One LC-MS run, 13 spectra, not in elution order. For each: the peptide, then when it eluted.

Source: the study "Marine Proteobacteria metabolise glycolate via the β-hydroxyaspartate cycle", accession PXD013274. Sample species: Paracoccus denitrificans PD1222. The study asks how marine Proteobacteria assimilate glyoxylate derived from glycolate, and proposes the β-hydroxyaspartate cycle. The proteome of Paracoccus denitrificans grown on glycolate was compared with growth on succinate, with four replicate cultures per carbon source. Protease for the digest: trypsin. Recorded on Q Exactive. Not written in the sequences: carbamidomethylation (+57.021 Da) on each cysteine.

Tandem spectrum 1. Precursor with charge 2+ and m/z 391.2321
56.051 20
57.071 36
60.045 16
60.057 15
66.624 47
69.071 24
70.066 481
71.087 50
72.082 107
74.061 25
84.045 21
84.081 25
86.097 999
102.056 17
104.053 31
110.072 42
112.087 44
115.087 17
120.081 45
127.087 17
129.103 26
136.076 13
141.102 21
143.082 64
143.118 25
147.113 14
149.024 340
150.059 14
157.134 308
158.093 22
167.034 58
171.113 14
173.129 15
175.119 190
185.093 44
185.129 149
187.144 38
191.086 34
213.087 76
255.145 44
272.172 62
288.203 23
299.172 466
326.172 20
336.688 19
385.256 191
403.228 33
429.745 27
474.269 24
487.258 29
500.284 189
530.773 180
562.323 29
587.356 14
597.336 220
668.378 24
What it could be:
1) IAPDLPR (very strong)
Ions assigned: 70.07 immonium P | 86.10 immonium L/I | 112.09 immonium R-NH3 | 157.13 a2+ | 158.09 y1-NH3+ | 175.12 y1+ | 185.09 PD-CO internal | 185.13 b2+ | 213.09 PD internal | 255.15 y2-NH3+ | 272.17 y2+ | 299.17 y5++ | 326.17 PDL internal | 385.26 y3+ | 500.28 y4+ | 597.34 y5+ | 668.38 y6+
RT: 32.4 min

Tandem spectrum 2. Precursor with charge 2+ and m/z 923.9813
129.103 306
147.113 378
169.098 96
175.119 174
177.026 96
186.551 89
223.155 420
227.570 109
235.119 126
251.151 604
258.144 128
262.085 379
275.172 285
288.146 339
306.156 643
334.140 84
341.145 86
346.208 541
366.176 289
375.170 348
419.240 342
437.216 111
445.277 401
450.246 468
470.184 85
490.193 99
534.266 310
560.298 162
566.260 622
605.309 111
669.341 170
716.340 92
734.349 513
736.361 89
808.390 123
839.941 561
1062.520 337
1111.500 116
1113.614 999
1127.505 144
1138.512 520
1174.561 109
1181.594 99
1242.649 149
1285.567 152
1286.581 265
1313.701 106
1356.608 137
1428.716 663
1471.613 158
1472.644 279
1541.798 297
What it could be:
1) APHLDAEPLTEIDVAQK (very strong)
Ions assigned: 129.10 y1-H2O+ | 147.11 y1+ | 169.10 b2+ | 223.16 HL-CO internal | 235.12 PH internal | 251.15 HL internal | 258.14 y2-NH3+ | 275.17 y2+ | 288.15 b3-H2O+ | 306.16 b3+ | 346.21 y3+ | 366.18 HLD internal | 419.24 b4+ | 437.22 HLDA internal | 445.28 y4+ | 534.27 b5+ | 560.30 y5+ | 605.31 b6+ | 669.34 PLTEID internal | 716.34 b7-H2O+ | 734.35 b7+ | 839.94 y15++ | 1113.61 y10+ | 1174.56 b11+ | 1242.65 y11+ | 1313.70 y12+ | 1428.72 y13+ | 1541.80 y14+
Probably mixed in: M(+15.99)NIDASSSTDSGVDFGAR [z=2] - 175.12 y1+ | 262.09 b2+ | 375.17 b3+ | 450.25 y4+ | 490.19 b4+ | 808.39 y8+ | 1111.50 y11+ | 1285.57 y13+ | 1356.61 y14+
RT: 67.3 min

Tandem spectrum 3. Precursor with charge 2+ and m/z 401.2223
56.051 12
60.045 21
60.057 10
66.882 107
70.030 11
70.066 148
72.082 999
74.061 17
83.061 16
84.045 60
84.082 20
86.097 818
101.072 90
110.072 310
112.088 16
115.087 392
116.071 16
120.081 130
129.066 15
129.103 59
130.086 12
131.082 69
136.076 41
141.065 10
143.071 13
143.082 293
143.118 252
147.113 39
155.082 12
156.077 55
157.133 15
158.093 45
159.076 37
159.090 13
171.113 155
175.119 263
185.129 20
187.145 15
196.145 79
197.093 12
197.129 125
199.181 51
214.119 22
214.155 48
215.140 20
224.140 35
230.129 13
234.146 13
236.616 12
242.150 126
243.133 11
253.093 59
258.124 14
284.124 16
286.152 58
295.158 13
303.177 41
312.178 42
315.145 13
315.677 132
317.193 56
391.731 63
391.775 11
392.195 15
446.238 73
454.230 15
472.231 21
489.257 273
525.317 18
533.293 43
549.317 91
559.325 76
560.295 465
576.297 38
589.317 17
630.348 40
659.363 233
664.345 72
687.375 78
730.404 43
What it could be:
1) AAVAWQR (very strong)
Ions assigned: 72.08 immonium V | 84.05 immonium Q-NH3 | 101.07 immonium Q | 112.09 immonium R-NH3 | 115.09 a2+ | 143.08 b2+ | 143.12 AV-CO internal | 158.09 y1-NH3+ | 159.09 immonium W | 171.11 AV internal | 175.12 y1+ | 214.16 a3+ | 224.14 b3-H2O+ | 230.13 AW-CO internal | 242.15 b3+ | 258.12 AW internal | 286.15 y2-NH3+ | 303.18 y2+ | 315.15 WQ internal | 472.23 y3-NH3+ | 489.26 y3+ | 560.30 y4+ | 659.36 y5+ | 730.40 y6+
RT: 24.2 min

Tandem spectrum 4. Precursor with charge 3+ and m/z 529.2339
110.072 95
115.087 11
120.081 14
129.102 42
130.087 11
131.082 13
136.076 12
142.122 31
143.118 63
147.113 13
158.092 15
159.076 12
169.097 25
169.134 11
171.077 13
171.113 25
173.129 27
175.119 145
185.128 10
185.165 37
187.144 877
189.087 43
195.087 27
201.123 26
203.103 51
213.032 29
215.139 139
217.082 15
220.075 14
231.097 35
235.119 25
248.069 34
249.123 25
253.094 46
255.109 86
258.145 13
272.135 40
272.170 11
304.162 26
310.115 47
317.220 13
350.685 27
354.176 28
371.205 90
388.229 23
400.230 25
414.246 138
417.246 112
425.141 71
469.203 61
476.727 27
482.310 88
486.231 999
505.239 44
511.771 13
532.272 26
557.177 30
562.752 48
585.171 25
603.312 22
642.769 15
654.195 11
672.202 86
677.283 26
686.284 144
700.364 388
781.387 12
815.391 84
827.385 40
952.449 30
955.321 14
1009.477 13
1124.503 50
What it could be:
1) TLSCDGHDPADIER (very strong)
Ions assigned: 110.07 immonium H | 158.09 y1-NH3+ | 169.10 PA internal | 173.13 LS-CO internal | 175.12 y1+ | 187.14 a2+ | 195.09 GH internal | 201.12 LS internal | 215.14 b2+ | 220.08 SC-CO internal | 248.07 SC internal | 253.09 HD internal | 304.16 y2+ | 310.12 DGH internal | 350.69 y6++ | 417.25 y3+ | 425.14 DGHD internal | 476.73 y8++ | 505.24 y9++ | 532.27 y4+ | 562.75 y10++ | 603.31 y5+ | 642.77 y11++ | 677.28 y12-H2O++ | 686.28 y12++ | 700.36 y6+ | 815.39 y7+ | 952.45 y8+ | 1009.48 y9+ | 1124.50 y10+
RT: 25.0 min

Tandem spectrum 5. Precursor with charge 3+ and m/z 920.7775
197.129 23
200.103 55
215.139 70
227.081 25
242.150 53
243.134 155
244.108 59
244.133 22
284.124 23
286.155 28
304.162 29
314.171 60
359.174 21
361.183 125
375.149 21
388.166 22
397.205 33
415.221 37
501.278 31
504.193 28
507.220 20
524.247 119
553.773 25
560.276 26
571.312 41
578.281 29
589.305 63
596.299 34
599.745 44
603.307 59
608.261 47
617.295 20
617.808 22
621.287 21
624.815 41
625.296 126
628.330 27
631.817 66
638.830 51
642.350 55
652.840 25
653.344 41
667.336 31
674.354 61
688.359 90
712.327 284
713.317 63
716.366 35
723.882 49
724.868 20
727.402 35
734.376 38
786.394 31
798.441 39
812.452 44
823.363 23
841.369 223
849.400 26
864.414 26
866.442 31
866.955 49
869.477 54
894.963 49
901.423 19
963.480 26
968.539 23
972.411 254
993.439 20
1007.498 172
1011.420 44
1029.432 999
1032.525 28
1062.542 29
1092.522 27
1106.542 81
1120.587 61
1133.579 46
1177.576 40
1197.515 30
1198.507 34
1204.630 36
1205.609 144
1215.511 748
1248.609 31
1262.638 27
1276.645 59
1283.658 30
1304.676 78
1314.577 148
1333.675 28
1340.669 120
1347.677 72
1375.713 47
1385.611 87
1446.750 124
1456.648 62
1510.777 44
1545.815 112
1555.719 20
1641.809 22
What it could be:
1) IEATYGVDKEVVAAVWGMESTYGER (very strong)
Ions assigned: 215.14 a2+ | 242.15 VAA internal | 243.13 b2+ | 244.11 WG internal | 286.16 y2-H2O+ | 304.16 y2+ | 314.17 b3+ | 361.18 y3+ | 375.15 WGM internal | 397.21 b4-H2O+ | 415.22 b4+ | 504.19 WGME internal | 507.22 y4-NH3+ | 524.25 y4+ | 553.77 b10++ | 560.28 b5-H2O+ | 578.28 b5+ | 599.75 y10-NH3++ | 603.31 b11++ | 608.26 y10++ | 617.30 b6-H2O+ | 625.30 y5+ | 652.84 b12++ | 688.36 b13++ | 712.33 y6+ | 716.37 b7-H2O+ | 723.88 b14++ | 734.38 b7+ | 823.36 y7-H2O+ | 841.37 y7+ | 849.40 b8+ | 894.96 b17++ | 972.41 y8+ | 1011.42 y9-H2O+ | 1029.43 y9+ | 1106.54 b10+ | 1205.61 b11+ | 1215.51 y10+ | 1304.68 b12+ | 1314.58 y11+ | 1375.71 b13+ | 1385.61 y12+ | 1446.75 b14+ | 1456.65 y13+ | 1545.82 b15+ | 1555.72 y14+
Probably mixed in: AQMGIGYLPQEMSIFR [z=2] - 200.10 b2+ | 388.17 b4+ | 653.34 y5+ | 1007.50 y8+ | 1120.59 y9+ | 1340.67 y11+ | 1510.78 y13+ | 1641.81 y14+
RT: 111.3 min

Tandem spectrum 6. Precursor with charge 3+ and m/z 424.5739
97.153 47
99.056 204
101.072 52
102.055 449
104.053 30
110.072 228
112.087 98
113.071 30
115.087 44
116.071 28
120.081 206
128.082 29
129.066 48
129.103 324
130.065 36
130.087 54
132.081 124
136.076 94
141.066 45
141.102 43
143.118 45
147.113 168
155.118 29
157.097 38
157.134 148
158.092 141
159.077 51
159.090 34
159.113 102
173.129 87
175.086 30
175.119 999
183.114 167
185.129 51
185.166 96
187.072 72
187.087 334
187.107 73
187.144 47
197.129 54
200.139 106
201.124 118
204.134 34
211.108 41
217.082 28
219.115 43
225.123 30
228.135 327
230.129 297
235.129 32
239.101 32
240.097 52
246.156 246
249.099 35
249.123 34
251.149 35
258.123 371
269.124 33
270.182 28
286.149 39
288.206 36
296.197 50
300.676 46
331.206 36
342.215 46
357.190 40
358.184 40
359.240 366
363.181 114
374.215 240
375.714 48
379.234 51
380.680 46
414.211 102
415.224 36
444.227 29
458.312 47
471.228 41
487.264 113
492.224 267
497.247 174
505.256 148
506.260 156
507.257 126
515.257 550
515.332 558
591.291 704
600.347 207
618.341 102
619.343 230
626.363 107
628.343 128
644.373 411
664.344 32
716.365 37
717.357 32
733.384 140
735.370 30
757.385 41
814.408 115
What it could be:
1) ARGETIEGVIAR (very strong)
Ions assigned: 102.06 immonium E | 112.09 immonium R-NH3 | 158.09 y1-NH3+ | 175.12 y1+ | 246.16 y2+ | 270.18 GVI internal | 342.22 y3-NH3+ | 359.24 y3+ | 379.23 y7++ | 414.21 b4+ | 458.31 y4+ | 487.26 a5+ | 497.25 b5-H2O+ | 515.26 b5+ | 515.33 y5+ | 600.35 a6+ | 626.36 y6-H2O+ | 628.34 b6+ | 644.37 y6+ | 757.39 b7+ | 814.41 b8+
RT: 35.8 min

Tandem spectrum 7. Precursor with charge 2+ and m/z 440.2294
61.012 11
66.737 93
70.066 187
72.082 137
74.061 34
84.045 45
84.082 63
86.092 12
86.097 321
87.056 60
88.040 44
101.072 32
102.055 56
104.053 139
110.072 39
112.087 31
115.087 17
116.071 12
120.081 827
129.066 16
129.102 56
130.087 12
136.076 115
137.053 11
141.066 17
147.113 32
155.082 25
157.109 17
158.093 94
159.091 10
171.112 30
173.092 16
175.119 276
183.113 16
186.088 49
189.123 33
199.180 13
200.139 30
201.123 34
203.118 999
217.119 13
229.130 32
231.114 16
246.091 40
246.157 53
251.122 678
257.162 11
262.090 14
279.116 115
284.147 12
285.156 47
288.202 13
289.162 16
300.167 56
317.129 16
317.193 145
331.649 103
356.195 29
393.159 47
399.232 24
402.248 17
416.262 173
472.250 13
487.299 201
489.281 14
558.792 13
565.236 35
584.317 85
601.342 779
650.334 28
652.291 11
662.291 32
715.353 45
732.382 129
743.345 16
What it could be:
1) FMNAVAAR (very strong)
Ions assigned: 72.08 immonium V | 87.06 immonium N | 104.05 immonium M | 112.09 immonium R-NH3 | 120.08 immonium F | 157.11 y1-H2O+ | 158.09 y1-NH3+ | 171.11 AV internal | 175.12 y1+ | 186.09 NA internal | 229.13 y2-NH3+ | 246.09 MN internal | 246.16 y2+ | 251.12 a2+ | 279.12 b2+ | 285.16 NAV internal | 300.17 y3-NH3+ | 317.13 MNA internal | 317.19 y3+ | 356.20 NAVA internal | 393.16 b3+ | 399.23 y4-NH3+ | 416.26 y4+ | 487.30 y5+ | 584.32 y6-NH3+ | 601.34 y6+ | 715.35 y7-NH3+ | 732.38 y7+
RT: 28.3 min

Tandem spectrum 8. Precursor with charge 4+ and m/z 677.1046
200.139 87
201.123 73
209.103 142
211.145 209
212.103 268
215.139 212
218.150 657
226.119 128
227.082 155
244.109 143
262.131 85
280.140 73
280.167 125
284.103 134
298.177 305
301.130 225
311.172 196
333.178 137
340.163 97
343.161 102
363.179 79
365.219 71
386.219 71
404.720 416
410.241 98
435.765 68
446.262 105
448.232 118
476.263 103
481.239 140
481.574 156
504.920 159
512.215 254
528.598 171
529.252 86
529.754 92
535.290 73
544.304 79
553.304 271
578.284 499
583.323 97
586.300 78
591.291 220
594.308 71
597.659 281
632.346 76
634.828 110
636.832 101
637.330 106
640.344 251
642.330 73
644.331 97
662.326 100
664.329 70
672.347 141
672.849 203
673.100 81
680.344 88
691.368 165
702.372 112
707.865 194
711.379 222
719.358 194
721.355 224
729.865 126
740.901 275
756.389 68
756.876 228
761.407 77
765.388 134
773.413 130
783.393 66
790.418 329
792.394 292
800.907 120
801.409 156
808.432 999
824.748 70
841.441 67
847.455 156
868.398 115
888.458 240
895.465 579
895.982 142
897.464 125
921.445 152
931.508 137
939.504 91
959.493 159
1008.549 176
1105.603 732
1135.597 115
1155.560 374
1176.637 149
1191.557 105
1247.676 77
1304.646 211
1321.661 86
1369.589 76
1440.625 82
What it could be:
1) WGGLDLWAHTAIHAAPLSPAGHIDAK (very strong)
Ions assigned: 200.14 y2-H2O+ | 201.12 y2-NH3+ | 209.10 AH internal | 211.15 PL internal | 218.15 y2+ | 226.12 PAG internal | 244.11 b2+ | 280.14 HAA internal | 280.17 PLS-H2O internal | 298.18 PLS internal | 301.13 b3+ | 333.18 y3+ | 343.16 GGLD internal | 363.18 PAGH internal | 404.72 y8++ | 446.26 y4+ | 448.23 y9++ | 476.26 PAGHI internal | 544.30 y11-H2O++ | 553.30 y11++ | 583.32 y5+ | 591.29 PAGHID internal | 640.34 y6+ | 642.33 b6+ | 672.85 p-NH3++++ | 673.10 p-NH3++++ M+1 | 711.38 y7+ | 729.87 b13++ | 740.90 y15-NH3++ | 756.39 b14-H2O++ | 765.39 b14++ | 790.42 y8-H2O+ | 800.91 b15++ | 801.41 b15++ M+1 | 808.43 y8+ | 895.47 y9+ | 939.50 y19++ | 1008.55 y10+ | 1105.60 y11+ | 1176.64 y12+ | 1247.68 y13+ | 1321.66 b12+
RT: 91.3 min

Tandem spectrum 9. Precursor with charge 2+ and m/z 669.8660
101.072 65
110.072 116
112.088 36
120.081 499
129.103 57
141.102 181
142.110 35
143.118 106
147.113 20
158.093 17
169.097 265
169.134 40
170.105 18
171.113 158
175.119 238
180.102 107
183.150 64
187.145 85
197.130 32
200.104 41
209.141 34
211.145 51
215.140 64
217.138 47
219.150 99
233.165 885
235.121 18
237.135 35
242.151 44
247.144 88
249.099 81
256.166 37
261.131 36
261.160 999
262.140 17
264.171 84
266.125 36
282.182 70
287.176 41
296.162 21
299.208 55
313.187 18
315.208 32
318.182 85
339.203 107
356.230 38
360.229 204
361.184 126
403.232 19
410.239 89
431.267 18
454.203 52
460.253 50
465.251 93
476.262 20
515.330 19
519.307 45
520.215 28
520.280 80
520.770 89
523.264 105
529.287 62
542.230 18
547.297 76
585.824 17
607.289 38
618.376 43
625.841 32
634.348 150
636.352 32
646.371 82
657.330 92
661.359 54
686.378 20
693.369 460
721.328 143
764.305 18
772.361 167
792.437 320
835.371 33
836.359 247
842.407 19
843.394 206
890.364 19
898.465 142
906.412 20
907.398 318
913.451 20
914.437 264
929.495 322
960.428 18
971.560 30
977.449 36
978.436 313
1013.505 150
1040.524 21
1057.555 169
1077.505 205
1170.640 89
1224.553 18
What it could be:
1) APIQHVGISNFR (very strong)
Ions assigned: 101.07 immonium Q | 110.07 immonium H | 112.09 immonium R-NH3 | 120.08 immonium F | 141.10 a2+ | 158.09 y1-NH3+ | 169.10 b2+ | 175.12 y1+ | 264.17 b3-H2O+ | 282.18 b3+ | 339.20 PIQ internal | 410.24 b4+ | 465.25 y8++ | 476.26 PIQH internal | 519.31 a5+ | 520.28 y9-H2O++ | 520.77 y9-NH3++ | 523.26 y4+ | 529.29 y9++ | 547.30 b5+ | 585.82 y10++ | 618.38 a6+ | 625.84 y11-NH3++ | 634.35 y11++ | 636.35 y5+ | 646.37 b6+ | 661.36 p-NH3++ | 693.37 y6+ | 792.44 y7+ | 929.50 y8+ | 1040.52 y9-NH3+ | 1057.56 y9+ | 1170.64 y10+
Probably mixed in: LFVAANNM(+15.99)VGER [z=2] - 261.16 b2+ | 360.23 b3+ | 361.18 y3+ | 431.27 b4+ | 460.25 y4+ | 607.29 y5+ | 721.33 y6+ | 835.37 y7+ | 906.41 y8+ | 977.45 y9+
RT: 43.1 min

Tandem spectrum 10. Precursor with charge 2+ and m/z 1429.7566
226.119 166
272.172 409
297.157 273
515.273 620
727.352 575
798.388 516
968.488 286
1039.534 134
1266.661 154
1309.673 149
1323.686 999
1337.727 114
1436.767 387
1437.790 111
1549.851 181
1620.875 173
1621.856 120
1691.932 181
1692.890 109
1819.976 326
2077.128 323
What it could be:
1) LAPQATEAGSLQAALIGGGLAGIAPDGWPR (very strong)
Ions assigned: 226.12 PQ internal | 272.17 y2+ | 297.16 APQ internal | 515.27 y4+ | 727.35 y6+ | 798.39 y7+ | 968.49 y9+ | 1039.53 b11+ | 1266.66 y13+ | 1309.67 b14+ | 1323.69 y14+ | 1337.73 y28++ | 1436.77 y15+ | 1549.85 y16+ | 1620.88 y17+ | 1691.93 y18+ | 1819.98 b20+ | 2077.13 y22+
RT: 125.4 min

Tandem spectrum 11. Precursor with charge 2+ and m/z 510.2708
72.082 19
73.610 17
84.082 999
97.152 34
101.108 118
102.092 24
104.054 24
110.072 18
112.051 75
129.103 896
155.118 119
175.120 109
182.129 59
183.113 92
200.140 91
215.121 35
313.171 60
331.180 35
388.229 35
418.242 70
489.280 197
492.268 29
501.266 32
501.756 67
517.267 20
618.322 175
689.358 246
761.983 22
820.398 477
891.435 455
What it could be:
1) KAMAEAGVSR (very strong)
Ions assigned: 72.08 immonium V | 84.08 immonium K-NH3 | 101.11 a1+ | 104.05 immonium M | 175.12 y1+ | 182.13 b2-H2O+ | 183.11 b2-NH3+ | 200.14 b2+ | 313.17 b3-H2O+ | 331.18 b3+ | 418.24 y4+ | 489.28 y5+ | 501.27 p-H2O++ | 501.76 p-NH3++ | 618.32 y6+ | 689.36 y7+ | 820.40 y8+ | 891.44 y9+
RT: 9.8 min

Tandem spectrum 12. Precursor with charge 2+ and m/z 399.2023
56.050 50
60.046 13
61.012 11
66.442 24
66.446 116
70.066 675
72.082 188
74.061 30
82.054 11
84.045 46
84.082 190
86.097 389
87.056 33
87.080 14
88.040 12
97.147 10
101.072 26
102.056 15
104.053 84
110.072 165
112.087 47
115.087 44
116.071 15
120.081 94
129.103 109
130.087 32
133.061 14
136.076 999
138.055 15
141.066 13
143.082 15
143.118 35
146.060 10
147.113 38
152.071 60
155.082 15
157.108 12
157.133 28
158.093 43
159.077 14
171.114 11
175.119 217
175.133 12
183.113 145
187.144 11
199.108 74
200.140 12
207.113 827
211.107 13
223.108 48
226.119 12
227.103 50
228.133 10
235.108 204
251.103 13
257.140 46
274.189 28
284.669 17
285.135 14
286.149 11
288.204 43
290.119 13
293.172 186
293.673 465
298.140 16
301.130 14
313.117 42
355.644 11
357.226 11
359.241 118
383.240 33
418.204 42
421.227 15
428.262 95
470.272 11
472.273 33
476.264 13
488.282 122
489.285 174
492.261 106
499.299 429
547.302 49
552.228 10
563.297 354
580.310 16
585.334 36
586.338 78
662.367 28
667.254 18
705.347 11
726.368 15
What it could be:
1) AYAAM(+15.99)VR (very strong)
Ions assigned: 72.08 immonium V | 104.05 immonium M | 112.09 immonium R-NH3 | 136.08 immonium Y | 157.11 y1-H2O+ | 158.09 y1-NH3+ | 175.12 y1+ | 207.11 a2+ | 235.11 b2+ | 274.19 y2+ | 290.12 AAM(+15.99) internal | 357.23 y3-CH4SO+ | 421.23 y3+ | 428.26 y4-CH4SO+ | 492.26 y4+ | 499.30 y5-CH4SO+ | 563.30 y5+ | 662.37 y6-CH4SO+ | 726.37 y6+
RT: 23.0 min

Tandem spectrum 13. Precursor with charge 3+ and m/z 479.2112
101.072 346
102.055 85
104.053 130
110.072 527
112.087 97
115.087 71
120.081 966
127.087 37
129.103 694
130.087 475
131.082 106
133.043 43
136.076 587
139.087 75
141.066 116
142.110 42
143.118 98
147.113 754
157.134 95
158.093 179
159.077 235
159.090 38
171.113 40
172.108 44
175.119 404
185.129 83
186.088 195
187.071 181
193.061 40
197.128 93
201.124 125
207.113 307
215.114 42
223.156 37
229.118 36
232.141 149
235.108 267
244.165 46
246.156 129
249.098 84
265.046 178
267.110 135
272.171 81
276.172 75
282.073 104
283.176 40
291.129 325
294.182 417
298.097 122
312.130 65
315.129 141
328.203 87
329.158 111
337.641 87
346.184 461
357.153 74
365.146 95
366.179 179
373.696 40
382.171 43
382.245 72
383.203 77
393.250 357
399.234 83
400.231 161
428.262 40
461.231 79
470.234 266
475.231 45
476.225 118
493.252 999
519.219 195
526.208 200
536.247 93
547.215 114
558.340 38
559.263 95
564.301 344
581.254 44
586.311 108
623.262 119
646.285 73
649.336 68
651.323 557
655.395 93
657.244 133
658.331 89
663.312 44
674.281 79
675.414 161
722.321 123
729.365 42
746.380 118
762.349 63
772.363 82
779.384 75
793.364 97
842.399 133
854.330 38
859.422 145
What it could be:
1) VEHCMQSAFNGR (very strong)
Ions assigned: 101.07 immonium Q | 102.06 immonium E | 104.05 immonium M | 110.07 immonium H | 112.09 immonium R-NH3 | 120.08 immonium F | 133.04 immonium C(cam) | 158.09 y1-NH3+ | 175.12 y1+ | 201.12 a2+ | 215.11 y2-NH3+ | 229.12 b2+ | 232.14 y2+ | 329.16 y3-NH3+ | 346.18 y3+ | 366.18 b3+ | 476.23 y4-NH3+ | 493.25 y4+ | 526.21 b4+ | 651.32 y6+ | 657.24 b5+ | 762.35 y7-NH3+ | 779.38 y7+ | 854.33 b7-H2O+
RT: 20.5 min